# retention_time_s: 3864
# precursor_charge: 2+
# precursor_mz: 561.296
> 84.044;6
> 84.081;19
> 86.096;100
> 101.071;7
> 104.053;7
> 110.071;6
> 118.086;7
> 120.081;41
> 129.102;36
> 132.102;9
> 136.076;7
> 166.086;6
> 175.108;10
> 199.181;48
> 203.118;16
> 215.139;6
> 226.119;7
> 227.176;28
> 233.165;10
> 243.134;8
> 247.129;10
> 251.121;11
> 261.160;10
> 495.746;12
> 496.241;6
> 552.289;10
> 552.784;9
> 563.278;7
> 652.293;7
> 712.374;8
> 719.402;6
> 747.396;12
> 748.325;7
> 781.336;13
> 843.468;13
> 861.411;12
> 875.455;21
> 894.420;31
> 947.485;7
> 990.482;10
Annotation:
- imm(Q-NH3), 84.044
- imm(L/I), 86.096
- imm(Q), 101.071
- imm(M), 104.053
- imm(F), 120.081
- y1, 132.102
- y2, 247.129
- a2, 251.121
- b8^2, 495.746
- p-H2O^2, 552.289
- p-NH3^2, 552.784
- b4, 563.278
- a6, 719.402
- b6, 747.396
- y7, 843.468
- b7, 875.455
- b8, 990.482
Assignment: FMQRALQDL
Chance of being right: 99%
Next best: none found
PTMs: none; Elemental formula: C49H80N14O14S; Backbone bonds with an ion: 5 of 8; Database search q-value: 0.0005; From protein: NELL2-interacting cell ontogeny regulator 1 (NICOL1, Q5BLP8); Residues whose order the peaks leave open: F1-M2, Q3-R4, A5-L6

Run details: The sample is from Homo sapiens. The peptides were measured without protease digestion. Spectra were recorded on Orbitrap Fusion using HCD fragmentation.